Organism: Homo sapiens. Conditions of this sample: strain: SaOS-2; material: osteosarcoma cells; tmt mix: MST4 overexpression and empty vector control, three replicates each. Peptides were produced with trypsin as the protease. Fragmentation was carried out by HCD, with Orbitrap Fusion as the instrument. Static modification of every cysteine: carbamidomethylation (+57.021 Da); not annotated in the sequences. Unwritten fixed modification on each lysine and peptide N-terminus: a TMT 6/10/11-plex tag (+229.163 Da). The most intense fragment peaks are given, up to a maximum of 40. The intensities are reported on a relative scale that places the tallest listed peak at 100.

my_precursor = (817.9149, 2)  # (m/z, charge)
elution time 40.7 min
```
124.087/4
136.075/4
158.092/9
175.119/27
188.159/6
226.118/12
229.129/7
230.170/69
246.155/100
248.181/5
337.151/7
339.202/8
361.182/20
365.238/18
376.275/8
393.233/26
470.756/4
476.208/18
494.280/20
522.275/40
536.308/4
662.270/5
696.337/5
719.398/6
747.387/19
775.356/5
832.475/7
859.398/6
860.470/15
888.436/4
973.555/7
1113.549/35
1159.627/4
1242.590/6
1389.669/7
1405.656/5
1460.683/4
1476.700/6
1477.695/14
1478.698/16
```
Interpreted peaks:
- 175.119: y_1+
- 246.155: y_2+
- 361.182: y_3+
- 476.208: y_4+
- 662.270: y_6+
- 775.356: y_7+
- 888.436: y_8+
- 1113.549: y_10+
- 1242.590: y_11+
- 393.233: b_1+
- 522.275: b_2+
- 747.387: b_4+
- 860.470: b_5+
- 973.555: b_6+
- 1389.669: b_10+
- 158.092: y_1-NH3+
- 229.129: y_2-NH3+
- 365.238: a_1+
- 494.280: a_2+
- 832.475: a_5+
- 226.118: int(PQ)
- 339.202: int(PQL)
- 136.075: imm(Y)
- 230.170: cleaved tag
Best match: YEPQLLADDDAR, 99%
PTMs: only the fixed ones | Formula: C68[13C]4H112N17[15N]O25 | Calculated monoisotopic mass: 1633.8151 Da | Mass error: +0.1 ppm | Intensity explained: 83% | Backbone bonds with an ion: 9 of 11 | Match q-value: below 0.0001 | Protein's organism: Homo sapiens